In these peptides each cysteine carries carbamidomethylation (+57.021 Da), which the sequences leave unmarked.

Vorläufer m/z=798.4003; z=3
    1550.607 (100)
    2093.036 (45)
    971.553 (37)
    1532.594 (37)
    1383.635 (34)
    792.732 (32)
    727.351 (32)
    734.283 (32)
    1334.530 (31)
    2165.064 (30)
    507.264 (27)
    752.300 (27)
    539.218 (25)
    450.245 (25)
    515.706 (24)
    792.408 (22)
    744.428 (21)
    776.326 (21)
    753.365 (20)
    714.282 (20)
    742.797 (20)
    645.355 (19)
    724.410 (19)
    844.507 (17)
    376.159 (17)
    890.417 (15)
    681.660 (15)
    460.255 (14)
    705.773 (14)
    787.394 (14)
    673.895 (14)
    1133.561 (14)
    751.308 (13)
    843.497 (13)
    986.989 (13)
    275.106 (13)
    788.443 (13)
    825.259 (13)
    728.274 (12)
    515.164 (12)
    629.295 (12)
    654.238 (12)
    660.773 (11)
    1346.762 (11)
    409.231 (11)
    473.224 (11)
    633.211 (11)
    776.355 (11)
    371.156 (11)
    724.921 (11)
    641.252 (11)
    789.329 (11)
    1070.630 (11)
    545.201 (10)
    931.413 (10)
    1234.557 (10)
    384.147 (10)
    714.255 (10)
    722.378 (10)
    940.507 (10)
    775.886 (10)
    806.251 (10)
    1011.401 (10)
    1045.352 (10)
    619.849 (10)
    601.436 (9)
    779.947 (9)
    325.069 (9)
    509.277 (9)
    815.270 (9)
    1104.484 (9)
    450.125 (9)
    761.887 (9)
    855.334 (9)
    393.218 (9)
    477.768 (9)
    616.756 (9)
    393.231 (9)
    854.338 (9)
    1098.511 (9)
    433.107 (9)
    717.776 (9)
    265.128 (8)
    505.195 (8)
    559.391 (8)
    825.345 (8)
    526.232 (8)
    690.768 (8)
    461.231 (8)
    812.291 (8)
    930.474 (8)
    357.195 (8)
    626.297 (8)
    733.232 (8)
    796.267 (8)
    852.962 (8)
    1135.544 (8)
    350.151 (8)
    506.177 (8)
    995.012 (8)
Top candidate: QTASEDGEQTLYVQVVHVHPR
Match probability: 99%
Runners-up: none in contention
Formula: C103H161N31O35
Theoretical neutral mass: 2392.1771 Da
Precursor mass error: +0.8 ppm
Intensity explained: 21%
Bond coverage: 11 of 20
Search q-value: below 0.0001
Peak identities: 371.156 = b4-NH3+ | 409.231 = y3+ | 477.768 = y8-NH3++ | 645.355 = y5+ | 673.895 = y11++ | 724.410 = y12++ | 744.428 = y6+ | 788.443 = y13++ | 792.408 = precursor-H2O+++ | 792.732 = precursor-NH3+++ | 843.497 = y7+ | 852.962 = y14++ | 930.474 = y16-NH3++ | 971.553 = y8+ | 995.012 = y17-NH3++ | 1070.630 = y9+ | 1346.762 = y11+ | 2093.036 = y18+

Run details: Proteolysis was carried out with trypsin. Instrument: timsTOF Pro.